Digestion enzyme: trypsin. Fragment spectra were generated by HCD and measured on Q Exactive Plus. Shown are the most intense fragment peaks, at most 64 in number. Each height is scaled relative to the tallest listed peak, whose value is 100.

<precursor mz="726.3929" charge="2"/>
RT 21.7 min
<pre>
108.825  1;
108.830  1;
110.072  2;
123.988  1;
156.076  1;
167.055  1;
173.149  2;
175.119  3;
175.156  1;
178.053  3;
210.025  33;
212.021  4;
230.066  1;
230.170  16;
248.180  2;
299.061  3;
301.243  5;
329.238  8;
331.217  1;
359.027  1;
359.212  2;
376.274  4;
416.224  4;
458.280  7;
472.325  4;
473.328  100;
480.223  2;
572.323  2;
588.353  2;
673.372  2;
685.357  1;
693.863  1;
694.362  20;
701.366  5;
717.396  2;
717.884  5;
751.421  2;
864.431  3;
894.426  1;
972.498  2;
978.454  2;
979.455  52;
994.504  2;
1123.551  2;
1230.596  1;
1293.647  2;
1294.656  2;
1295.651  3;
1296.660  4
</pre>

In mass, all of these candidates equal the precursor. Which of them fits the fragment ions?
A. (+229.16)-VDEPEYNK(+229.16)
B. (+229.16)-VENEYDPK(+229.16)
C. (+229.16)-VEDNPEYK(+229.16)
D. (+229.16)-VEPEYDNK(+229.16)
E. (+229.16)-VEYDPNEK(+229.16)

B: (+229.16)-VENEYDPK(+229.16).

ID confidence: firm, 99%
Assignments: 376.274 (y1) | 473.328 (y2) | 588.353 (y3) | 751.421 (y4) | 994.504 (y6) | 1123.551 (y7) | 329.238 (b1) | 458.280 (b2) | 572.323 (b3) | 701.366 (b4) | 864.431 (b5) | 979.455 (b6) | 301.243 (a1) | 673.372 (a4) | 717.884 (prec-NH3^2+) | 230.170 (whole tag)